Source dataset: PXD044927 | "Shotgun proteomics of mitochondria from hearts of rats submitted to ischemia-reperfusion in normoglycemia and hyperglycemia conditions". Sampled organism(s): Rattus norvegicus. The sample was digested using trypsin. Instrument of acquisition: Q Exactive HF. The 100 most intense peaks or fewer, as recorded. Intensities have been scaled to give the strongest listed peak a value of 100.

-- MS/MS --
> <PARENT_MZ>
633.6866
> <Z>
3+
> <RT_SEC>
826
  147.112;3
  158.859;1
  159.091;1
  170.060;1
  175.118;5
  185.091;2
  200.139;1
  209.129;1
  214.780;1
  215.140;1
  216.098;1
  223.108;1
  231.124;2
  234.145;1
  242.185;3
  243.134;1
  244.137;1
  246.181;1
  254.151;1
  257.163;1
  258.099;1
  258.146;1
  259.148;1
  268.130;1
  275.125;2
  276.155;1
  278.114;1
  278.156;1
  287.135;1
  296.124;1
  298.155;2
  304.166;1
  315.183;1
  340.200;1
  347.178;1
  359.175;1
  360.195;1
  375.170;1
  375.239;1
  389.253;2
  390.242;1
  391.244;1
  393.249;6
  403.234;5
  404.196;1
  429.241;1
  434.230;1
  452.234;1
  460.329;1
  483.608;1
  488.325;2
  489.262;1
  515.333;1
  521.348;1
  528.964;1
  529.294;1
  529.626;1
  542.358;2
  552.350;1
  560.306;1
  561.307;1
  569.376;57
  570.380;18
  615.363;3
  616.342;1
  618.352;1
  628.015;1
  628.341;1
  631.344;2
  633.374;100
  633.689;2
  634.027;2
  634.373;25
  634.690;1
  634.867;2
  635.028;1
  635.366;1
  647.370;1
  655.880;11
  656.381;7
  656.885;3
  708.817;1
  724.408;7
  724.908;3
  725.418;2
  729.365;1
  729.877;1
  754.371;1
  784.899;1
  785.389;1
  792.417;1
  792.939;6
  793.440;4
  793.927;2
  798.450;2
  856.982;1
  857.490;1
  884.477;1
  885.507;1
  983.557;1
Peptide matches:
1) WKHHPSIRPTLEGGKR	0.90
PTMs: none
Chemical formula: C85H135N29O21
Theoretical neutral mass: 1898.0387 Da
Precursor error: -0.4 ppm
Intensity explained: 17%
Backbone bonds with an ion: 7 of 15
Protein: Electron transfer flavoprotein-ubiquinone oxidoreductase, mitochondrial (Etfdh, Q6UPE1)
Observed mass: 1898.038 Da
Fragment matches: 159.091 [imm. W]; 175.118 [y1]; 209.129 [y4^2+]; 298.155 [b2-NH3]; 315.183 [b2]; 429.241 [y8^2+]; 434.230 [b3-H2O]; 528.964 [y14^3+]; 628.015 [precursor-NH3^3+]; 633.689 [precursor^3+]; 634.027 [precursor^3+ iso1]; 647.370 [y12-NH3^2+]; 655.880 [y12^2+]; 656.381 [y12^2+ iso1]; 656.885 [y12^2+ iso2]; 724.408 [y13^2+]; 724.908 [y13^2+ iso1]; 792.939 [y14^2+]; 793.440 [y14^2+ iso1]; 856.982 [y15^2+]; 857.490 [y8]